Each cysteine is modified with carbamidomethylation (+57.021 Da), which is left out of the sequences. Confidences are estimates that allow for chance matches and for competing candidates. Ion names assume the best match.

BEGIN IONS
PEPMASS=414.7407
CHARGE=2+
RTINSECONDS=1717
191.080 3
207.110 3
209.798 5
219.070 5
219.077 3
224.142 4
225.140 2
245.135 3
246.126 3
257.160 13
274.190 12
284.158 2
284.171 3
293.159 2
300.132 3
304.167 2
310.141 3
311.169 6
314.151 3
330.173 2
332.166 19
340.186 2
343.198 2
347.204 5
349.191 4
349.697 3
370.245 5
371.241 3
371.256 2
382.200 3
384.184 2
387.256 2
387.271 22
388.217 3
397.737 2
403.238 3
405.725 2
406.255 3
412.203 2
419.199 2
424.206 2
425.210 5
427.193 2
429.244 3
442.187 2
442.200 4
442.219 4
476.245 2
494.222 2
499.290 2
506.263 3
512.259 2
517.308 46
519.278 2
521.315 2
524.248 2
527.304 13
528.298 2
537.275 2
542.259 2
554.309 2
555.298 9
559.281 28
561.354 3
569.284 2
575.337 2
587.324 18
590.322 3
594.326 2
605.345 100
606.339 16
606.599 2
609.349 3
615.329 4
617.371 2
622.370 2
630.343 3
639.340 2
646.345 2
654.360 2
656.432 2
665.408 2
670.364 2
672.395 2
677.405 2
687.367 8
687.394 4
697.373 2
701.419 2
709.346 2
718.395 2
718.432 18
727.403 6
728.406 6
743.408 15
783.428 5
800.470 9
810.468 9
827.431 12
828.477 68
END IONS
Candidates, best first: unidentified

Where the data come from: Source organism: Caulobacter vibrioides NA1000. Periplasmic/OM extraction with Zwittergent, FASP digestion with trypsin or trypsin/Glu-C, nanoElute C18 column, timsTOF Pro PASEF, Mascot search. Sample details: strain: NA1000; medium: PYE. The digestion used trypsin. For these measurements the instrument was timsTOF Pro.